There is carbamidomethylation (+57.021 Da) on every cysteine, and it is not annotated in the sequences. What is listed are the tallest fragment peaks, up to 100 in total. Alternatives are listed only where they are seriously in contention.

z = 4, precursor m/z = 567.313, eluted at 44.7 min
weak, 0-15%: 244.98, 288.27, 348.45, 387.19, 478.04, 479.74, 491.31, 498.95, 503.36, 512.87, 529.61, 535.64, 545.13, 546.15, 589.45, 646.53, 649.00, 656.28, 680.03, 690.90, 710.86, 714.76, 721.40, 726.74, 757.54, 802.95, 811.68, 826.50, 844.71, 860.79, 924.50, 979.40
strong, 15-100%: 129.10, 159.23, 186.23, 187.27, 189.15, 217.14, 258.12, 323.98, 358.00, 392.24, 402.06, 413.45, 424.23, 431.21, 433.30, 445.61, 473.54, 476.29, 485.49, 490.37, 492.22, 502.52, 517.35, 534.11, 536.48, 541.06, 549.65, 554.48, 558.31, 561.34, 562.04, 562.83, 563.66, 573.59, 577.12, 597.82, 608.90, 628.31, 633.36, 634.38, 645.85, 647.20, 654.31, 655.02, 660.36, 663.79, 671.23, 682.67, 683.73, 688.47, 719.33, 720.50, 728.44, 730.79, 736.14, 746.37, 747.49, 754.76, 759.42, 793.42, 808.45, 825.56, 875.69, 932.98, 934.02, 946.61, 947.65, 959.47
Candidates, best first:
  GKSEDEIAEILKKPPTKPSQA	very high
Calculated monoisotopic mass: 2265.2216 Da
Share of listed intensity explained: 21%
Bonds covered: 7 of 20
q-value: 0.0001
Stretches of unproven order: G1-K2, S3-D5, E6-I7, A8-E9, L11-K13, P15-A21
Peak identities:
186.23: b2
413.45: y8++
517.35: b5
597.82: y11++
628.31: b6-H2O
654.31: y12++
728.44: y7
754.76: y14++
759.42: b7
808.45: y8-NH3
825.56: y8
826.50: y8 13C
875.69: y16++
932.98: y17++ or b17++
959.47: b9

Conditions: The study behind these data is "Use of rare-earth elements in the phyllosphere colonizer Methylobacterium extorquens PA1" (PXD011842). The biological material was derived from Methylorubrum extorquens PA1. Conditions of this sample: strain: PA1; material: bacterial cells; setting: in planta (Arabidopsis thaliana phyllosphere). The sample was digested using trypsin. Tandem mass spectra were obtained on Orbitrap Fusion by means of HCD fragmentation. Low-resolution MS/MS; allow 0.5 m/z on fragment masses.